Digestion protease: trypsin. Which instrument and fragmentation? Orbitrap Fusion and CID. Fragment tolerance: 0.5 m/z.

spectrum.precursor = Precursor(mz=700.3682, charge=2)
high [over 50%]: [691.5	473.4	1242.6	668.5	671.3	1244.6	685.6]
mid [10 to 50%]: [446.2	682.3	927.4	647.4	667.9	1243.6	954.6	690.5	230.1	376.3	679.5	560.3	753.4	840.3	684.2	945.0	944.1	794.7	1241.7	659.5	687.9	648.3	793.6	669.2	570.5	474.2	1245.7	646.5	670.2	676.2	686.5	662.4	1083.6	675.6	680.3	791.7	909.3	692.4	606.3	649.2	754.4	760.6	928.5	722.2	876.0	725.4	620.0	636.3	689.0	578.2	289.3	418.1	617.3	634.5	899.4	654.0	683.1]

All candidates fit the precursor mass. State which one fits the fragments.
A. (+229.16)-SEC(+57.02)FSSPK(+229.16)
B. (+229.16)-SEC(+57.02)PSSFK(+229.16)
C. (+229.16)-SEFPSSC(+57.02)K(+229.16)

Choose A, (+229.16)-SEC(+57.02)FSSPK(+229.16).

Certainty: firm
Marked peaks: y(1) = 376.3, y(2) = 473.4, y(3) = 560.3, y(4) = 647.4, y(5) = 794.7, y(6) = 954.6, y(7) = 1083.6, b(2) = 446.2, b(3) = 606.3, b(4) = 753.4, b(5) = 840.3, b(6) = 927.4, b(6)-H2O = 909.3, a(1) = 289.3, a(2) = 418.1, a(3) = 578.2, p-H2O²⁺ = 691.5, y(2) iso1 = 474.2, y(4) iso1 = 648.3, b(4) iso1 = 754.4, b(6) iso1 = 928.5